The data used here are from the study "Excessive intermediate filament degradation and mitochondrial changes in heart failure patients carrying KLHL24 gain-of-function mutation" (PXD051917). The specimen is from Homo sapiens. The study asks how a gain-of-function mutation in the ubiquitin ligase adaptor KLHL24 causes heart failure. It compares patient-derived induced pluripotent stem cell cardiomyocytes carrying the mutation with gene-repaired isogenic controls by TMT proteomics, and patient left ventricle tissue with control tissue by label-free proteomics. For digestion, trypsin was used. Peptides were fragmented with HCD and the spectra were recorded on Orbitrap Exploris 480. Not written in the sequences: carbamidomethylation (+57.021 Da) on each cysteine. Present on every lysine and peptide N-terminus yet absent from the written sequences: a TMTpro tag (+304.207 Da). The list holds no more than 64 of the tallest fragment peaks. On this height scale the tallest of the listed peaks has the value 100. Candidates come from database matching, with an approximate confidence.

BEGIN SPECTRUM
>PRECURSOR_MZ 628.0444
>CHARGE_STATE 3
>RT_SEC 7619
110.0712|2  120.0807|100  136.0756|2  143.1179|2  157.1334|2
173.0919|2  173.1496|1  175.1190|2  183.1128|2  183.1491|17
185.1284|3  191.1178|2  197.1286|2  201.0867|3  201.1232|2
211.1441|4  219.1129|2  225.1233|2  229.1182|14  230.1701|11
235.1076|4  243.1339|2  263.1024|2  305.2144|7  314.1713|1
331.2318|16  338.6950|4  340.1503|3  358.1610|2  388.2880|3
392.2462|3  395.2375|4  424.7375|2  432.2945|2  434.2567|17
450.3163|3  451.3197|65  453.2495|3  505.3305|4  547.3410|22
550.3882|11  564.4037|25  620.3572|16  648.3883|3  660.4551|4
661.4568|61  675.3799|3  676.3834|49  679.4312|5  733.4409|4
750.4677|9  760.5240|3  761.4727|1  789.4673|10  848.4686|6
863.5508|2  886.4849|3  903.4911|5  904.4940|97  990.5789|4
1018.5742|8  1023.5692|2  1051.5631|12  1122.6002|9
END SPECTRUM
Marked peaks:
451.3197 → y1
564.4037 → y2
661.4568 → y3
331.2318 → y3^2+
760.5240 → y4
434.2567 → b1
547.3410 → b2
676.3834 → b3
789.4673 → b4
904.4940 → b5
1051.5631 → b6
1122.6002 → b7
886.4849 → b5-18
648.3883 → a3
761.4727 → a4
1023.5692 → a6
183.1491 → internal-PL-28
191.1178 → internal-FA-28
197.1286 → internal-VP
201.1232 → internal-LD-28
211.1441 → internal-PL
219.1129 → internal-FA
225.1233 → internal-IE-18
229.1182 → internal-LD
235.1076 → internal-DF-28
243.1339 → internal-IE
263.1024 → internal-DF
340.1503 → internal-ELD-18
358.1610 → internal-ELD
120.0807 → imm(F)
305.2144 → whole tag
Match: EIELDFAVPLK
Chance of being right: 99%
Modified residues: only the fixed ones; Calculated mass: 1881.1108 Da; Error: +0.3 ppm; Order taken from the database: none